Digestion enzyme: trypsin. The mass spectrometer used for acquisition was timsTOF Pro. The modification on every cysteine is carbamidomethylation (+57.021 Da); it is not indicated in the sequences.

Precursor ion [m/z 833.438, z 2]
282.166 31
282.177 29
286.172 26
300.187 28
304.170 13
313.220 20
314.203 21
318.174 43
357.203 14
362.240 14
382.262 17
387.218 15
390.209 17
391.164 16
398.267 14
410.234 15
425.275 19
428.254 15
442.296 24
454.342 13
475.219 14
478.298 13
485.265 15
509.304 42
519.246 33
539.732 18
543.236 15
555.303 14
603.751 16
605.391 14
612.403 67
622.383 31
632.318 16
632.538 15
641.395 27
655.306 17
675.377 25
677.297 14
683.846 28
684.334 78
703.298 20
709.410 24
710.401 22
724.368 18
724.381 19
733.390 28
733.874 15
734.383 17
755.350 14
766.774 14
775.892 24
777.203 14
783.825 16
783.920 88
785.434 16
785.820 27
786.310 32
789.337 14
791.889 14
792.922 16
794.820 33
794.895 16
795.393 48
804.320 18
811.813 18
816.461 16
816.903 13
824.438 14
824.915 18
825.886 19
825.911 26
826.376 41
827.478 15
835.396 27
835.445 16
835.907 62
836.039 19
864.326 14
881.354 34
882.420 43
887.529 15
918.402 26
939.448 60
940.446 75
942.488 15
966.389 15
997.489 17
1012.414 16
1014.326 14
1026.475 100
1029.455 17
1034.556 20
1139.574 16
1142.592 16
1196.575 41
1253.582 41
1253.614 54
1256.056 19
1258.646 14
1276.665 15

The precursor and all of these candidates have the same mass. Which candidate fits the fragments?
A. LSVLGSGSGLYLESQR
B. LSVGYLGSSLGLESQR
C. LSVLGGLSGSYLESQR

Option C. Match counts for b and y ions: 10 for A, 7 for B and 14 for C.

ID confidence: 99%
Interpreted peaks: {"390.209": "y3", "519.246": "y4", "795.393": "y6", "882.420": "y7", "939.448": "y8", "1026.475": "y9", "1139.574": "y10", "1196.575": "y11", "1253.614": "y12", "683.846": "y13^2", "733.390": "y14^2", "300.187": "b3", "1034.556": "b11", "1276.665": "b13", "724.381": "y14-18^2", "282.177": "b3-18", "509.304": "b6-18", "622.383": "b7-18", "709.410": "b8-18", "1258.646": "b13-18", "824.438": "precursor-18^2", "824.915": "precursor-17^2"}